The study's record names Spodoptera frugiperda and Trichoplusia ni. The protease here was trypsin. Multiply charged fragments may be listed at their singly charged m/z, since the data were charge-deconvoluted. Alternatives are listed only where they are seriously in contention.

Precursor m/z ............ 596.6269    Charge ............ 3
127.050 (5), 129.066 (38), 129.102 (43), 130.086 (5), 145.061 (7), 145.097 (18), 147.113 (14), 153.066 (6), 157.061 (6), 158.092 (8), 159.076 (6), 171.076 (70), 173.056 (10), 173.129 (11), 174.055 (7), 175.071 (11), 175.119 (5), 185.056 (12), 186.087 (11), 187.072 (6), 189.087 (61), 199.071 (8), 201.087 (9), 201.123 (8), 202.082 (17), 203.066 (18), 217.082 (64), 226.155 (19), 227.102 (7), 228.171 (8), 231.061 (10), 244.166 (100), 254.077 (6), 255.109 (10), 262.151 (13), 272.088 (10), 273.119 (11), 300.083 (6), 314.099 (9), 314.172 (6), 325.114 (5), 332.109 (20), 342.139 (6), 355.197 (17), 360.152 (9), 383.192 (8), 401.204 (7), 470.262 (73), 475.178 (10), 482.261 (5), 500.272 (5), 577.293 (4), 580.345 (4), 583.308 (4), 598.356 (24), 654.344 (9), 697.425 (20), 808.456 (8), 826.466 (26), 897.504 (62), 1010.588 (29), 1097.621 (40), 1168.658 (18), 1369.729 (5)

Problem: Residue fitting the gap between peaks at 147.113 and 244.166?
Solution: Here the gap is 97.053, a match for proline (P) with its residue mass of 97.053.

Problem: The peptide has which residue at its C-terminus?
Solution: Lysine (K).

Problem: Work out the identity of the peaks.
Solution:
| m/z | ion |
|---|---|
| 147.11 | y1 |
| 244.17 | y2 |
| 470.26 | y4 |
| 598.36 | y5 |
| 697.43 | y6 |
| 826.47 | y7 |
| 897.50 | y8 |
| 1010.59 | y9 |
| 1097.62 | y10 |
| 1168.66 | y11 |
| 1369.73 | y13 |
| 217.08 | b2 |
| 332.11 | b3 |
| 129.10 | y1-18 |
| 130.09 | y1-17 |
| 226.16 | y2-18 |
| 355.20 | y3-18 |
| 580.35 | y5-18 |
| 808.46 | y7-18 |
| 199.07 | b2-18 |
| 314.10 | b3-18 |
| 189.09 | a2 |
| 157.06 | int(SS-18) |
| 158.09 | int(NA-28) |
| 159.08 | int(AS) |
| 173.13 | int(SL-28) |
| 175.07 | int(SS) |
| 185.06 | int(DS-18) |
| 186.09 | int(NA) |
| 201.09 | int(AE) |
| 201.12 | int(SL) |
| 202.08 | int(SN) |
| 203.07 | int(DS) |
| 227.10 | int(PE) |
| 228.17 | int(VK) |
| 231.06 | int(DD) |
| 255.11 | int(SNA-18) |
| 273.12 | int(SNA) |
| 314.17 | int(LAE) |
| 360.15 | int(SSNA) |
| 401.20 | int(SLAE) |

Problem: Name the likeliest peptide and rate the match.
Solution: TDDSSNASLAEVKPEPK
How sure: firm, 99%

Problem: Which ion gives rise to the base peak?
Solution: The signal at m/z 244.166 corresponds to y2, namely the last 2 residues (PK), charge 1+.

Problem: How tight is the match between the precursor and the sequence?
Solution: theoretical_mz=596.6268; error=+0.2 ppm.